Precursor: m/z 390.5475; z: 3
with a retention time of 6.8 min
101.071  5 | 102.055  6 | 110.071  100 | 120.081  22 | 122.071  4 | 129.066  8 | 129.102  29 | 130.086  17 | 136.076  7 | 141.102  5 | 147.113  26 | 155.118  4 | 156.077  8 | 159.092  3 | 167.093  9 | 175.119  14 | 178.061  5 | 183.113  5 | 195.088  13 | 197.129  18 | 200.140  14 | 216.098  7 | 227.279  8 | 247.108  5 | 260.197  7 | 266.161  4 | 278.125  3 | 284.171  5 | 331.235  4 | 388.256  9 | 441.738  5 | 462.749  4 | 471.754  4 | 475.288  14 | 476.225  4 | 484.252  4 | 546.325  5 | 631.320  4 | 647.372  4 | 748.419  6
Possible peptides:
- NLGHTTASGAIK, probability 99%
PTMs: none
Chemical formula: C49H84N16O17
Theoretical neutral mass: 1168.6200 Da
Precursor error: +0.5 ppm
Share of listed intensity explained: 67%
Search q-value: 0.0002
Neutral mass: 1168.621 Da
Stretches of unproven order: N1-L2, G3-H4
Interpreted peaks: 147.113 -> y1 +K, 260.197 -> y2 +I, 331.235 -> y3 +A, 388.256 -> y4 +G, 475.288 -> y5 +S, 546.325 -> y6 +A, 647.372 -> y7 +T, 748.419 -> y8 +T, 471.754 -> y10^2+ +GH, 129.102 -> y1-H2O, 130.086 -> y1-NH3, 462.749 -> y10-H2O^2+, 200.140 -> a2, 101.071 -> int GA-CO, 129.066 -> int GA, 167.093 -> int GH-CO, 195.088 -> int GH, 216.098 -> int ASG, 110.071 -> Imm-H

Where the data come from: Proteolytic enzyme: trypsin. These are HCD spectra.